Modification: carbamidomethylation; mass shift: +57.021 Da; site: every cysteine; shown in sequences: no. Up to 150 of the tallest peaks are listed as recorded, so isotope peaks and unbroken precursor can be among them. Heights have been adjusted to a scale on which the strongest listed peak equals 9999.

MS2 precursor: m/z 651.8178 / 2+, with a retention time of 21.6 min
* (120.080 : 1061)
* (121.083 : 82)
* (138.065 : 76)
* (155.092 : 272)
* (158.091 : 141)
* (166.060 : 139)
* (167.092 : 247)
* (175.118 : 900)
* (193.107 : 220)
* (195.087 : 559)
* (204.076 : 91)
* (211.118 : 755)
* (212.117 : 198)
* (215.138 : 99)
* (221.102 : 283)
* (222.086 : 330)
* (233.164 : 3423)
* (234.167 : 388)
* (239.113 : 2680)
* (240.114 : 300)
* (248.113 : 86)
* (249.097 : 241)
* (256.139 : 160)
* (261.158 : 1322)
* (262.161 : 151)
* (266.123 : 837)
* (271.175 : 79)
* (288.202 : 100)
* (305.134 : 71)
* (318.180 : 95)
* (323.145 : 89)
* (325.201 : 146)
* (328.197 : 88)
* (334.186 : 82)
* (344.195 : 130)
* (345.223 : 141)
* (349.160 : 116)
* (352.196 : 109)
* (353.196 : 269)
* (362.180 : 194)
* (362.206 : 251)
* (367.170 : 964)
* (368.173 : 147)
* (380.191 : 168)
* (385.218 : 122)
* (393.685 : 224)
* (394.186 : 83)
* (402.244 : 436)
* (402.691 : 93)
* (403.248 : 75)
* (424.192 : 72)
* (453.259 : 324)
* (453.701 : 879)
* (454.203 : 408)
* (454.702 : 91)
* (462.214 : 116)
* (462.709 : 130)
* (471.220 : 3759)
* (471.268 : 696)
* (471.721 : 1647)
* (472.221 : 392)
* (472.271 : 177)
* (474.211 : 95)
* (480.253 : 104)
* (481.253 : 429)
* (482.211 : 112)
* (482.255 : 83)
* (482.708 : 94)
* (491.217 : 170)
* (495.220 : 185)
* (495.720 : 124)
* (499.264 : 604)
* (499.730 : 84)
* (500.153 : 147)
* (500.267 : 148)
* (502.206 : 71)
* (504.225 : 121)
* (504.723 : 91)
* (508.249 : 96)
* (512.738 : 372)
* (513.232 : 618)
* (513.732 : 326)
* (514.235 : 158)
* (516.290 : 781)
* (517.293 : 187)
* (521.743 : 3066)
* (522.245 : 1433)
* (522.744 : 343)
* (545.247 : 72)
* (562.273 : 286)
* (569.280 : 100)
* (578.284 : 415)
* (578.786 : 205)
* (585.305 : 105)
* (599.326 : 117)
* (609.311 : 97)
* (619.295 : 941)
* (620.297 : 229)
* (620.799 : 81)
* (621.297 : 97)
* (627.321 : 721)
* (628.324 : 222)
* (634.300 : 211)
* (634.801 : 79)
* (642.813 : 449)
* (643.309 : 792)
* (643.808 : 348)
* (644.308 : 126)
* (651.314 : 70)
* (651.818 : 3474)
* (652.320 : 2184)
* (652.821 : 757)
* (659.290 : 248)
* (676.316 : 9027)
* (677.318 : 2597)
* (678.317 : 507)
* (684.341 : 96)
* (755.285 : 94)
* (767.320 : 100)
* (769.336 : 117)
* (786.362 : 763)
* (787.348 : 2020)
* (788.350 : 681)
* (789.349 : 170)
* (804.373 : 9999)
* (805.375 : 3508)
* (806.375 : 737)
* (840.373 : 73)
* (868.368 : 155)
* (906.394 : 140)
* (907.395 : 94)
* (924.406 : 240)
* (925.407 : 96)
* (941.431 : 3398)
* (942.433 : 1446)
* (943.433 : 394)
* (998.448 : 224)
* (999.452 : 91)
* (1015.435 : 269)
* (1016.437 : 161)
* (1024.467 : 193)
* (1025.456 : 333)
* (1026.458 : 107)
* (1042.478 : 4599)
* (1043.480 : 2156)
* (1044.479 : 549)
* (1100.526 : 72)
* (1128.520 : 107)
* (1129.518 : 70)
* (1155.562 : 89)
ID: FITHQGGCGGIR, confident
Mods: only the fixed ones | Formula: C55H87N19O16S | Cleavages seen: 11 of 11 | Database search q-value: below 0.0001 | Protein match: Altronate dehydratase (Fjoh_4258, A5FBZ9) | Order not fixed by the main ion series: none
Labelled peaks: {"175.12": "y1", "288.20": "y2", "345.22": "y3", "402.24": "y4", "562.27": "y5", "619.30": "y6", "676.32": "y7", "804.37": "y8", "402.69": "y8^2", "941.43": "y9", "471.22": "y9^2", "1042.48": "y10", "521.74": "y10^2", "1155.56": "y11", "578.28": "y11^2", "261.16": "b2", "362.21": "b3", "499.26": "b4", "627.32": "b5", "684.34": "b6", "1015.44": "b10", "1128.52": "b11", "158.09": "y1-NH3", "271.18": "y2-NH3", "328.20": "y3-NH3", "385.22": "y4-NH3", "545.25": "y5-NH3", "659.29": "y7-NH3", "787.35": "y8-NH3", "924.41": "y9-NH3", "462.71": "y9-NH3^2", "1024.47": "y10-H2O", "1025.46": "y10-NH3", "512.74": "y10-H2O^2", "513.23": "y10-NH3^2", "569.28": "y11-H2O^2", "344.20": "b3-H2O", "481.25": "b4-H2O", "609.31": "b5-H2O", "362.18": "b7-H2O^2", "233.16": "a2", "471.27": "a4", "599.33": "a5", "1100.53": "a11", "642.81": "prec-H2O^2", "643.31": "prec-NH3^2", "651.82": "prec^2", "211.12": "TH-CO internal", "215.14": "IT internal", "221.10": "TH-H2O internal", "239.11": "TH internal", "266.12": "HQ internal", "323.15": "HQG internal", "334.19": "ITH-H2O internal", "349.16": "THQ-H2O internal", "352.20": "ITH internal", "367.17": "THQ internal", "424.19": "THQG internal", "480.25": "ITHQ internal", "120.08": "Imm-F", "121.08": "Imm-F 13C", "234.17": "a2 13C", "240.11": "TH internal 13C", "262.16": "b2 13C", "368.17": "THQ internal 13C", "403.25": "y4 13C", "471.72": "y9^2 13C", "472.22": "y9^2 13C2", "472.27": "a4 13C", "482.26": "b4-H2O 13C", "500.27": "b4 13C", "513.73": "y10-NH3^2 13C", "514.24": "y10-NH3^2 13C2", "522.25": "y10^2 13C", "522.74": "y10^2 13C2", "578.79": "y11^2 13C", "620.30": "y6 13C", "621.30": "y6 13C2", "628.32": "b5 13C", "643.81": "prec-NH3^2 13C", "644.31": "prec-NH3^2 13C2", "652.32": "prec^2 13C", "652.82": "prec^2 13C2", "677.32": "y7 13C", "678.32": "y7 13C2", "788.35": "y8-NH3 13C", "789.35": "y8-NH3 13C2", "805.38": "y8 13C", "806.38": "y8 13C2", "925.41": "y9-NH3 13C", "942.43": "y9 13C", "943.43": "y9 13C2", "1016.44": "b10 13C", "1026.46": "y10-NH3 13C", "1043.48": "y10 13C", "1044.48": "y10 13C2", "1129.52": "b11 13C"}

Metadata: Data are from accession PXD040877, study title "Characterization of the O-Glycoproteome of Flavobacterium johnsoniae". The biological material was derived from Flavobacterium johnsoniae UW101. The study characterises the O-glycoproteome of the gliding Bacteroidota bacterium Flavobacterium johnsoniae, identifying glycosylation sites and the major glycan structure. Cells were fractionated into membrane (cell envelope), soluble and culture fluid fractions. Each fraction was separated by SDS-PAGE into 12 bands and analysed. The sample: strain: UW101; material: soluble fraction; extract: SDS-PAGE gel bands, trypsin digest. Proteolytic enzyme: trypsin. Recorded on Orbitrap Fusion Lumos.